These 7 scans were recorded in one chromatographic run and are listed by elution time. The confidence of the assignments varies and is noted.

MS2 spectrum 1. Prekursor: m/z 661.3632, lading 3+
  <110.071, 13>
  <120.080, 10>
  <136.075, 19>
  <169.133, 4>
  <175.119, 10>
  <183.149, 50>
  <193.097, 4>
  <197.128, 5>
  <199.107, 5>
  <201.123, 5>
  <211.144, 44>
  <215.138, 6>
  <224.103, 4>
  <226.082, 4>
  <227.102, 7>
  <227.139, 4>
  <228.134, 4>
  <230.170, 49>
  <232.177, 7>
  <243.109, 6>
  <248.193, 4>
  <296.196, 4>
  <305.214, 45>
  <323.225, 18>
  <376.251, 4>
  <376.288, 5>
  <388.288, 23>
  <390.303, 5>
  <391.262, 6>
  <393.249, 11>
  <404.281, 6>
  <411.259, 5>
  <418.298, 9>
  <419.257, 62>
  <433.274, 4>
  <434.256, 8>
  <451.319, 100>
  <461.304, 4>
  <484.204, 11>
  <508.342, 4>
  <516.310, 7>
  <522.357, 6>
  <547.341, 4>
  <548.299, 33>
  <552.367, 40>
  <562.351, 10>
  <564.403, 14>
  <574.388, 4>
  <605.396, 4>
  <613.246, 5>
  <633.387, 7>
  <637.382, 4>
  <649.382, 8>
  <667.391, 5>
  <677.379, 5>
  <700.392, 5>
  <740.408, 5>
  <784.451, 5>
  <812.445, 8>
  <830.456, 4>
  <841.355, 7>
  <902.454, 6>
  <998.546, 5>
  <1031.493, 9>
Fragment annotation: 305.21 [intact tag], 391.26 [a1], 419.26 [b1], 451.32 [y1], 484.20 [int. PPSSD], 516.31 [b2], 552.37 [y2], 613.25 [int. PPSSDE], 700.39 [b4], 902.45 [b6], 1031.49 [b7]
Likeliest peptide: (tmtpro)-NPPSSDELDGITK(tmtpro) as its M+1 isotope
Conf.: 0.99
Source protein: Conserved oligomeric Golgi complex subunit 5 (Cog5, Q8C0L8)
Measured neutral mass: 1981.068 Da (M+1 peak)

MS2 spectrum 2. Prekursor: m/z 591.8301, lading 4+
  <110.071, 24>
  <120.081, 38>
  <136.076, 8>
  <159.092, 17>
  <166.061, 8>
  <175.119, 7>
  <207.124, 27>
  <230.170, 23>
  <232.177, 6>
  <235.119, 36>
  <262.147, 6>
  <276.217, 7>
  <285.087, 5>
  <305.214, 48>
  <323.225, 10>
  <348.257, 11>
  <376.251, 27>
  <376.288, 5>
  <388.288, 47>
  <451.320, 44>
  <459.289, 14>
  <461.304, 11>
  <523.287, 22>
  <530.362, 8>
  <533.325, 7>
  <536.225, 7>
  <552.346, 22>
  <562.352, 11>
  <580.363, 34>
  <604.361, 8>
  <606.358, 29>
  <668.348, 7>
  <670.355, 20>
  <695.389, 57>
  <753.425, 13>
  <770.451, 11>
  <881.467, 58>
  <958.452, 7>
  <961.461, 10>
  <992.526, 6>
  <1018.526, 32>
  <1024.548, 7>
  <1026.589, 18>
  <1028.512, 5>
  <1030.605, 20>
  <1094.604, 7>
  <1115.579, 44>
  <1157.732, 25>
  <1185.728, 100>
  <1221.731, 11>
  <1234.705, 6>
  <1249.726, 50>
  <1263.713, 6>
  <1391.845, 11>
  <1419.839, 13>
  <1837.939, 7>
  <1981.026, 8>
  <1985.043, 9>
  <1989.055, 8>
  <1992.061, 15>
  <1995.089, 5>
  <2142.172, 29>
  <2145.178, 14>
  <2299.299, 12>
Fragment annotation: 110.07 [H immonium], 120.08 [F immonium], 159.09 [W immonium], 207.12 [int. PH-28], 235.12 [int. PH], 305.21 [intact tag], 348.26 [a1], 376.25 [b1], 451.32 [y1], 459.29 [b2-64], 523.29 [b2], 530.36 [int. K(tmtpro)P], 536.23 [int. PHWD], 562.35 [y2-18], 580.36 [y2], 606.36 [b3-64], 670.36 [b3], 695.39 [y3], 753.43 [b4-64], 881.47 [y4], 1018.53 [y5], 1115.58 [y6], 1185.73 [b5-64], 1221.73 [a5], 1249.73 [b5], 1419.84 [b7-64], 1989.06 [y10]
Likeliest peptide: (tmtpro)-AM(ox)FFK(tmtpro)PHWDEK(tmtpro)
Conf.: 0.99
Source protein: Serpin H1 (Serpinh1, P19324)
Measured neutral mass: 2363.291 Da

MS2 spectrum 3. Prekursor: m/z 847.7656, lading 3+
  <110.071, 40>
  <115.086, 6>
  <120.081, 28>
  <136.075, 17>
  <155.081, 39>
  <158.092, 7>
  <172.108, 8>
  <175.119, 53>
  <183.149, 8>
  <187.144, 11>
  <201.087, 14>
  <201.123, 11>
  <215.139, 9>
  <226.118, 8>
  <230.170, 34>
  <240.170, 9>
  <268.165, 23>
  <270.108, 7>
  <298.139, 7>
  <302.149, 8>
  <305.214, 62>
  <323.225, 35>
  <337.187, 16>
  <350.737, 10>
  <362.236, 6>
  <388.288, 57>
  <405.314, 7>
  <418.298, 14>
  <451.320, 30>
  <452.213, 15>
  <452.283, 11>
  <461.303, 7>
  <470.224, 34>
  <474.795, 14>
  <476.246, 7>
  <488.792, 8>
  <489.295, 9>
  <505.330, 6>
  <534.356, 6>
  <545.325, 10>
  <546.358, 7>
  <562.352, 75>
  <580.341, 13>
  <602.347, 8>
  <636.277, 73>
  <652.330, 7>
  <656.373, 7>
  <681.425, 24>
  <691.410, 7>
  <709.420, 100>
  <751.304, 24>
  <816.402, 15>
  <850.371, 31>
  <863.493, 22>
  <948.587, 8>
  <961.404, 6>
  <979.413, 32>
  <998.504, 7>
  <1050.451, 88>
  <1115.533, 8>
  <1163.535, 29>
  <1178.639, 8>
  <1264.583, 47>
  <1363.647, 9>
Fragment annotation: 120.08 [F immonium], 155.08 [int. PG], 158.09 [y1-17], 175.12 [y1], 187.14 [int. TI-28], 201.09 [int. AE], 201.12 [int. LS], 215.14 [int. TI], 268.17 [int. PGL], 302.15 [int. FPG], 305.21 [intact tag], 405.31 [a1], 470.22 [int. PGLSD], 476.25 [y4], 488.79 [b6^2], 489.30 [b6^2 iso1], 534.36 [a2], 545.33 [b2-17], 562.35 [b2], 636.28 [y5], 681.43 [a3], 691.41 [b3-18], 709.42 [b3], 751.30 [y6], 850.37 [y7], 863.49 [b5], 961.40 [y8-18], 979.41 [y8], 1050.45 [y9], 1163.54 [y10], 1178.64 [b8], 1264.58 [y11], 1363.65 [y12]
Likeliest peptide: K(tmtpro)EFPGLSDVTIAEVDC(cam)TAER
Conf.: 0.65
Other candidates: (tmtpro)-KEFPGLSDVTIAEVDC(cam)TAER, 0.35
Source protein: Thioredoxin domain-containing protein 5 (Txndc5, Q91W90)
Measured neutral mass: 2540.275 Da

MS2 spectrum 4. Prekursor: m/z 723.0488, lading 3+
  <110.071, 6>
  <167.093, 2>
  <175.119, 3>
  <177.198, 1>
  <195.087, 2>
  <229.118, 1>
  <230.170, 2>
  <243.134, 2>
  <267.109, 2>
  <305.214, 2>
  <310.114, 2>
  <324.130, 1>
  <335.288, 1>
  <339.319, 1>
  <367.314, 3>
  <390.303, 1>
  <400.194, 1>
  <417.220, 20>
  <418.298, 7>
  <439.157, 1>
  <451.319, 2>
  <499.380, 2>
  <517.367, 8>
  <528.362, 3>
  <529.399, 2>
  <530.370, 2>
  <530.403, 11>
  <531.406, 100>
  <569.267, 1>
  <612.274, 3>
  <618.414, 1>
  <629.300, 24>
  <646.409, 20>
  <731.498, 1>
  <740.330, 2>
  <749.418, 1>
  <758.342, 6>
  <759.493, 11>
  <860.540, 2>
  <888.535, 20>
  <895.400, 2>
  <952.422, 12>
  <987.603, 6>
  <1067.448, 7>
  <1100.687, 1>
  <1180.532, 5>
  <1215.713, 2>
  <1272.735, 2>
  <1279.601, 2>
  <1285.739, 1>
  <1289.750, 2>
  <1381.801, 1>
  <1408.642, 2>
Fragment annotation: 110.07 [H immonium], 167.09 [int. GH-28], 175.12 [y1], 195.09 [int. GH], 229.12 [int. VE], 243.13 [int. EL], 267.11 [int. HE], 305.21 [intact tag], 310.11 [int. DGH], 324.13 [int. GHE], 390.30 [a1], 400.19 [y4-17], 417.22 [y4], 418.30 [b1], 439.16 [int. DGHE], 517.37 [b2], 612.27 [y6-17], 618.41 [a3], 629.30 [y6], 646.41 [b3], 731.50 [a4], 740.33 [y7-18], 758.34 [y7], 759.49 [b4], 860.54 [a5], 888.54 [b5], 895.40 [y8], 952.42 [y9], 987.60 [b6], 1067.45 [y10], 1100.69 [b7], 1180.53 [y11], 1215.71 [b8], 1272.74 [b9], 1279.60 [y12], 1408.64 [y13]
Likeliest peptide: (tmtpro)-LVELEVLDGHEPDGGQR
Conf.: 0.99
Source protein: Acyl-coenzyme A thioesterase 2, mitochondrial (Acot2, Q9QYR9)
Measured neutral mass: 2166.125 Da

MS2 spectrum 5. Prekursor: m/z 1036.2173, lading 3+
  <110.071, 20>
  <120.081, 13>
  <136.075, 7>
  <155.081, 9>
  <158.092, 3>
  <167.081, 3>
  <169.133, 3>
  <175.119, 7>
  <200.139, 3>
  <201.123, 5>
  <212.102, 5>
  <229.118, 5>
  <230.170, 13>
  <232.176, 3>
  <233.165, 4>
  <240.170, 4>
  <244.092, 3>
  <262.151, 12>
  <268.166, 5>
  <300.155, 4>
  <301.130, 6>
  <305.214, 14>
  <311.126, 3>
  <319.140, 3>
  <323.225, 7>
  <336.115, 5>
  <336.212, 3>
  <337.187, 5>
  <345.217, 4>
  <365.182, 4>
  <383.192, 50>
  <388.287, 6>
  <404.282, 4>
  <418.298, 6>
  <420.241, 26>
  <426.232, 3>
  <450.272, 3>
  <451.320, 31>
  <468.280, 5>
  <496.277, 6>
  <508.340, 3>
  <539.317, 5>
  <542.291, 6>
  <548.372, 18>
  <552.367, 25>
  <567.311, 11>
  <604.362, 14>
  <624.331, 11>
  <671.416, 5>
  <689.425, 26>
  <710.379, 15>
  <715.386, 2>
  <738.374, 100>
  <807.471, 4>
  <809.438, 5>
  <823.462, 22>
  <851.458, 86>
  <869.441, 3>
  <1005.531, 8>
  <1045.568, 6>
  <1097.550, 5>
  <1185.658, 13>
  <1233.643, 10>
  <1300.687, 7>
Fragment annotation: 110.07 [H immonium], 120.08 [F immonium], 136.08 [Y immonium], 155.08 [int. PG], 201.12 [int. ID-28], 229.12 [int. ID], 268.17 [int. IPG], 300.16 [int. DLA], 301.13 [int. YH], 305.21 [intact tag], 319.14 [int. FGN], 336.21 [y3-18^2], 345.22 [y3^2], 383.19 [int. PGID], 420.24 [b1], 451.32 [y1], 496.28 [int. PGIDL], 539.32 [a2], 552.37 [y2], 567.31 [b2], 624.33 [b3], 671.42 [y3-18], 689.43 [y3], 710.38 [a4], 738.37 [b4], 823.46 [a5], 851.46 [b5], 1005.53 [b7], 1185.66 [y7], 1233.64 [b9], 1300.69 [y8]
Likeliest peptide: (tmtpro)-DFGNIPGIDLAFIEN(deam)GYIYHTK(tmtpro)
Conf.: 0.90
Source protein: Endoplasmic reticulum metallopeptidase 1 (Ermp1, Q3UVK0)
Measured neutral mass: 3105.630 Da

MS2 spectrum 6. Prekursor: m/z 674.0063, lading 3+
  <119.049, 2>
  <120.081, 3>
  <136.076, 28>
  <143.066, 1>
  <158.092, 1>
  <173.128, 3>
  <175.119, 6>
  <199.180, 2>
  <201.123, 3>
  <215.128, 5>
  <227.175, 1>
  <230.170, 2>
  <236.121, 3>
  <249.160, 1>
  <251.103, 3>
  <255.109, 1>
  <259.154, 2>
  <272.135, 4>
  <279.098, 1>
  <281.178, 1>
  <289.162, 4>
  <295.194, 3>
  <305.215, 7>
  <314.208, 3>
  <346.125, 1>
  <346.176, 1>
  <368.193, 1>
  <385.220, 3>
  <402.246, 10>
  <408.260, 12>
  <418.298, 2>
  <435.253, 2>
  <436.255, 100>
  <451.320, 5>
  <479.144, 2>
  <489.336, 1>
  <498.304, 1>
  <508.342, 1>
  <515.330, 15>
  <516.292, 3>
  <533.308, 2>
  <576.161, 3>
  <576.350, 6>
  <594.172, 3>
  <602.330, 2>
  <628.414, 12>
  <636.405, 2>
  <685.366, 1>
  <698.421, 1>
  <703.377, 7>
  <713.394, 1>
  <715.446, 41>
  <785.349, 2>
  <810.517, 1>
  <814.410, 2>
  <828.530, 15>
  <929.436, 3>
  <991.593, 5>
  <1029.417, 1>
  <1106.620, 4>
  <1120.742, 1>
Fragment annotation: 136.08 [Y immonium], 158.09 [y1-17], 173.13 [int. LS-28], 175.12 [y1], 199.18 [int. LI-28], 201.12 [int. LS], 227.18 [int. LI], 251.10 [int. DY-28], 272.14 [y2-17], 279.10 [int. DY], 289.16 [y2], 305.22 [intact tag], 314.21 [int. LSL], 346.13 [int. TED], 385.22 [y3-17], 402.25 [y3], 408.26 [a1], 436.26 [b1], 479.14 [int. PC(triox)TE], 498.30 [y4-17], 515.33 [y4], 533.31 [b2], 594.17 [int. PC(triox)TED], 628.41 [y5], 698.42 [y6-17], 715.45 [y6], 785.35 [b4], 810.52 [y7-18], 828.53 [y7], 991.59 [y8], 1029.42 [b6], 1106.62 [y9]
Likeliest peptide: (tmtpro)-MPC(triox)TEDYLSLILNR
Conf.: 0.85
Source protein: Albumin (ALB, P02769)
Measured neutral mass: 2018.997 Da

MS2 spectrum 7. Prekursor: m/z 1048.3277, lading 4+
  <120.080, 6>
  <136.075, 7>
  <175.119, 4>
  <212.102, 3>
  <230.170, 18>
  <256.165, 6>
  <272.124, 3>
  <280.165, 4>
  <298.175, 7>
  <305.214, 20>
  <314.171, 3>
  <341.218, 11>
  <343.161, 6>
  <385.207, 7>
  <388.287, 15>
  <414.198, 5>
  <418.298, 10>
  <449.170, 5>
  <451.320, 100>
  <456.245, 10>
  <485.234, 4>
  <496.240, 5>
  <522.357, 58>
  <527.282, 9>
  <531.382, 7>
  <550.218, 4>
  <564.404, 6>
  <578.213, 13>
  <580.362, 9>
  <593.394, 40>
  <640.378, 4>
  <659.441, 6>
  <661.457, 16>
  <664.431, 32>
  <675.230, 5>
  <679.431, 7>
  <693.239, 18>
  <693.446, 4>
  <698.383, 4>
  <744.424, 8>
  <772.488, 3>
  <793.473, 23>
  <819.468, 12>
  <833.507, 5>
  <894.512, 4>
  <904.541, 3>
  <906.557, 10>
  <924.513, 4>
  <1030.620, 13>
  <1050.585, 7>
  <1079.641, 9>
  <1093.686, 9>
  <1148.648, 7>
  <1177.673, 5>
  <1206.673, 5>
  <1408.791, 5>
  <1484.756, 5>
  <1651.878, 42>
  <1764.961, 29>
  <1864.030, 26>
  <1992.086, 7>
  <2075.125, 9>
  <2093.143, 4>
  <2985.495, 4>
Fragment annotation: 120.08 [F immonium], 305.21 [intact tag], 314.17 [int. AEL], 341.22 [int. LVQ], 414.20 [int. LQN(deam)G], 451.32 [y1], 456.25 [int. QDLV], 564.40 [y2], 640.38 [b6^2], 693.45 [y3], 1079.64 [y7], 1093.69 [b4], 1408.79 [b7], 1651.88 [b9], 1764.96 [b10], 1864.03 [b11], 1992.09 [b12], 2075.13 [b13-18], 2093.14 [b13]
Likeliest peptide: (tmtpro)-K(tmtpro)LQN(deam)GEEQDLVQTLSC(cam)LSMIITPAFAELK(tmtpro)
Conf.: 0.85
Source protein: Serine/threonine-protein kinase 26 (Stk26, Q99JT2)
Measured neutral mass: 4189.282 Da

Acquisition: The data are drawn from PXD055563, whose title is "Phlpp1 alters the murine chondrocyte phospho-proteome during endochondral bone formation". Species of origin: Mus musculus. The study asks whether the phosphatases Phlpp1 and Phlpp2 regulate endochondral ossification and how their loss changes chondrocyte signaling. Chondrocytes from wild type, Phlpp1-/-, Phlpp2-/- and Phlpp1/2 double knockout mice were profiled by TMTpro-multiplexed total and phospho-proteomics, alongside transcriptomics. Sample details: material: chondrocytes; extract: total protein (unenriched); fraction: 07. The protease used was trypsin. Acquisition instrument: Orbitrap Fusion Lumos.